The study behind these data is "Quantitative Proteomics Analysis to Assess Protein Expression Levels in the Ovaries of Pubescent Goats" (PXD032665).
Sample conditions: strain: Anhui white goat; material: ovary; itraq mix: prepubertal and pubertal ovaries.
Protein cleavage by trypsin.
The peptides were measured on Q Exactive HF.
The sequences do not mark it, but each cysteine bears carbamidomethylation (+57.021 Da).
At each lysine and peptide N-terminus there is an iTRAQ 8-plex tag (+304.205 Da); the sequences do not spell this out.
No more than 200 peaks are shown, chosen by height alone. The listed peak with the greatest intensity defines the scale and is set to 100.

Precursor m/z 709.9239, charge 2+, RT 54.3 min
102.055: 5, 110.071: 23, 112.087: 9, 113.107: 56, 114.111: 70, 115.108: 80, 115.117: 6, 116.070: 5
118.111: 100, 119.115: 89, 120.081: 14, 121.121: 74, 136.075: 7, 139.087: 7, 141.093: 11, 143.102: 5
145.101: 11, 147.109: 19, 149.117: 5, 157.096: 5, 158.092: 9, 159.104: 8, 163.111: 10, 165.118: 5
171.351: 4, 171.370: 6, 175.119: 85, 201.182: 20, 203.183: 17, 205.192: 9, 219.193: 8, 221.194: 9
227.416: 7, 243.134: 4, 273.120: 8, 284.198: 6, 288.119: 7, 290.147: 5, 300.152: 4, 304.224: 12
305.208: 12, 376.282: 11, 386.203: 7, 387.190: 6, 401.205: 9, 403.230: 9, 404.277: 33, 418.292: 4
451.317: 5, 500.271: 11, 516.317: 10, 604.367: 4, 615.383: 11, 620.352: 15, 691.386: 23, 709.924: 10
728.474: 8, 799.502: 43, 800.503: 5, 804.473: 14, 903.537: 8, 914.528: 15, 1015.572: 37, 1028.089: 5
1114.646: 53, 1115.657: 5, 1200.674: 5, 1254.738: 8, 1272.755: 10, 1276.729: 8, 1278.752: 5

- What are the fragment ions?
  immonium R-NH3 = 112.09; reporter = 113.11; reporter = 114.11; reporter = 115.11; reporter = 115.12; reporter = 118.11; reporter = 119.12; reporter = 121.12; y1-NH3 = 158.09; y1 = 175.12; y2-NH3 = 273.12; internal AIV = 284.20; internal TDA = 288.12; y2 = 290.15; internal DAI = 300.15; a1 = 376.28; y3-NH3 = 386.20; internal TDAI = 401.21; y3 = 403.23; b1 = 404.28; y4 = 516.32; y5 = 615.38; b3 = 620.35; b4 = 691.39; p^2 = 709.92; y6 = 728.47; y7 = 799.50; y7 isotope = 800.50; b5 = 804.47; b6 = 903.54; y8 = 914.53; y9 = 1015.57

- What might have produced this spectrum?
  VTDAIVLLDR, probability 99%

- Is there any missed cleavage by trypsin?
  Missed sites: 0.

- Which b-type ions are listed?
  b1, b3, b4, b5 and b6.

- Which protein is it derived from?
  Uridine 5'-monophosphate synthase (UMPS, A0A452G192), residues 146 to 155.